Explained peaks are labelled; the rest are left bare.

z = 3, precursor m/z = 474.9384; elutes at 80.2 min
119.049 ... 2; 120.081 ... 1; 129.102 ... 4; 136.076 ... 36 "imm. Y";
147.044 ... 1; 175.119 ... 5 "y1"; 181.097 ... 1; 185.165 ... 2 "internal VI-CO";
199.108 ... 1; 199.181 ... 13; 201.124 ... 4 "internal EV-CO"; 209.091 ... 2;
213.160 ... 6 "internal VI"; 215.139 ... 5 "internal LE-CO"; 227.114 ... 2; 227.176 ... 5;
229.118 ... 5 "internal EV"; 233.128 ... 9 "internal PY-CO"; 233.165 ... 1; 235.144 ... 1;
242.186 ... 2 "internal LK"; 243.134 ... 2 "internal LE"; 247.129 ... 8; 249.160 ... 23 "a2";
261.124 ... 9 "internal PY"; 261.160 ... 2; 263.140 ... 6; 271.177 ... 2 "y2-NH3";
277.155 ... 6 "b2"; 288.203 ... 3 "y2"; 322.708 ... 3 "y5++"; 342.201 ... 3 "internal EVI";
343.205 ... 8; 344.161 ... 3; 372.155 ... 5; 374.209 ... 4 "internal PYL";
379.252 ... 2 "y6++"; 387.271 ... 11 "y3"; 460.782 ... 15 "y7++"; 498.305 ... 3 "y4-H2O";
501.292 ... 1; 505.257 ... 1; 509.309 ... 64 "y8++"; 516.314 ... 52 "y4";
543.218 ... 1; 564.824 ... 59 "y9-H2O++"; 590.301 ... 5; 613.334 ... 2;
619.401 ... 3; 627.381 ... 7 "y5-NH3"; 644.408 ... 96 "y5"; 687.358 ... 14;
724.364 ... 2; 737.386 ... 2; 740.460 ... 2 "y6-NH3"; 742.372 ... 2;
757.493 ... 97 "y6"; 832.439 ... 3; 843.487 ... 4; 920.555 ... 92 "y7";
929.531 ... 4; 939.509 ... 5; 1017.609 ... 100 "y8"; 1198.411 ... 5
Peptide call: YLEPYLKEVIR
Assignment confidence: 0.99
Modified residues: none
Calculated mass: 1421.7919 Da
Mass error: +1.1 ppm
Bond coverage: 9 of 10
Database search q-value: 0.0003
Protein match: Cytochrome b-c1 complex subunit 7 (Uqcrb, Q9D855)
Location: 90-100
Taxon: Mus musculus
Measured neutral mass: 1421.793 Da
Peptide ends: one end was not made by the enzyme
Residues whose order the peaks leave open: Y1-L2

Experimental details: Sample source (organism): Mus musculus. The sample: strain: CBB6F1; material: mandible (dentary); genotype: wild type; treatment: post-mortem at 21 °C; time: 24 h post-mortem. Enzyme: trypsin. Instrument of acquisition: Q Exactive.